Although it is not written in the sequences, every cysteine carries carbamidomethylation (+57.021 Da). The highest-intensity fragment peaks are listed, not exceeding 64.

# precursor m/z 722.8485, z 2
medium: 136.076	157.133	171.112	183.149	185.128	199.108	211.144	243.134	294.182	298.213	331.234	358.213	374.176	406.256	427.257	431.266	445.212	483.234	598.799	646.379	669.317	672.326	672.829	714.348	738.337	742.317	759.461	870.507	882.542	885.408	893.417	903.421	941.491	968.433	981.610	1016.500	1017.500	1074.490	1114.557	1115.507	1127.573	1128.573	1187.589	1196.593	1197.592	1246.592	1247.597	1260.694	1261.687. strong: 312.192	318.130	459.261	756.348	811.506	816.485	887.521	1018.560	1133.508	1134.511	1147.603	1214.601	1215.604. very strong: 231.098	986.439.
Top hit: TPIFPFHTWSPD
Confidence: very strong, 99%
Mods: none; Chemical formula: C71H93N15O18; Monoisotopic mass: 1443.6823 Da; Error: +0.1 ppm; Cleavages seen: 8 of 11; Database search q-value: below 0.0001; Source protein: NADH-quinone oxidoreductase subunit M (nuoM, A0A0D8FWL1); Protein positions: 225-236; Species: Ferrimicrobium acidiphilum; Cleavage: one end was not made by the enzyme
Peak annotations: y2 (231.098), y8 (986.439), b10 M+1 (1215.604), y9 M+1 (1134.511), y9 (1133.508), b3 (312.192), b10 (1214.601), y3 (318.130), b4 (459.261), PFHTWS internal (756.348), b10-H2O M+1 (1197.592), b2 (199.108), a2 (171.112), b10-H2O (1196.593), y10 M+1 (1247.597), PI internal (211.144), y10 (1246.592), a4 (431.266), y11²⁺ M+1 (672.829), b9 (1127.573), PI-CO internal (183.149), y8-H2O (968.433), y6 (742.317), y11²⁺ (672.326), b8 (941.491), b10-H2O²⁺ (598.799), PIF internal (358.213), PFHTW internal (669.317), PFHT internal (483.234), b3-H2O (294.182), y9-H2O (1115.507)

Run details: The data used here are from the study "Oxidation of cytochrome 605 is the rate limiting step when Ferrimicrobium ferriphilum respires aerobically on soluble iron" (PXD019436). Derived from Ferrimicrobium acidiphilum DSM 19497. Experimental condition: strain: DSM 19497; material: cells. Peptides were generated by digestion with trypsin. Note that the data were acquired on Orbitrap Fusion with HCD fragmentation.